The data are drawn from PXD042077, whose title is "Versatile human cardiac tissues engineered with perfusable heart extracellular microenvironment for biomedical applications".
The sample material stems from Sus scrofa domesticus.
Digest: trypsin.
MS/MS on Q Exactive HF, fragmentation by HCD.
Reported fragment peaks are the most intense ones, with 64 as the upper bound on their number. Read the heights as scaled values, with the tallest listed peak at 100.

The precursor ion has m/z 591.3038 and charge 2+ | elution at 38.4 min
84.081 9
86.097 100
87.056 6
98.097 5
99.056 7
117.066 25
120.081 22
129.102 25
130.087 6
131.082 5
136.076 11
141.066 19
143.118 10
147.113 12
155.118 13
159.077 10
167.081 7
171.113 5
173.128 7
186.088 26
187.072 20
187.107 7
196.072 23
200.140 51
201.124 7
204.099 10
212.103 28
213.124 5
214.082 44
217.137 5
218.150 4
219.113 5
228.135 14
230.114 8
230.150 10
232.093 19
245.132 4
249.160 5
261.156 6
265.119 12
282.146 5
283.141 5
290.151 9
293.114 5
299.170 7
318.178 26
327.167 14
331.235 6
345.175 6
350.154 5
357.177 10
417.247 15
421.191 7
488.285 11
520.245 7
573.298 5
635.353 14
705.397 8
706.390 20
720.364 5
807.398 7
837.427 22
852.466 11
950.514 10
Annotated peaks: 147.11 y1+ +K | 261.16 y2+ +N | 318.18 y3+ +G | 417.25 y4+ +V | 488.29 y5+ +A | 635.35 y6+ +F | 706.39 y7+ +A | 837.43 y8+ +M | 950.51 y9+ +I | 232.09 b2+ +(cam)-SS | 345.18 b3+ +I | 129.10 y1-H2O+ | 130.09 y1-NH3+ | 214.08 b2-H2O+ | 327.17 b3-H2O+ | 117.07 a1+ | 204.10 a2+ | 143.12 AV-CO internal | 171.11 AV internal | 173.13 SI-CO internal | 201.12 SI internal | 217.14 IM-CO internal | 219.11 AF internal | 228.14 AVG internal | 245.13 IM internal | 290.15 AFA internal | 350.15 MAF internal | 421.19 MAFA internal | 84.08 imm. K-NH3 | 86.10 imm. L/I | 87.06 imm. N | 120.08 imm. F
First choice: (cam)-SSIMAFAVGNK (prob. 70%); else something unlisted (prob. 30%)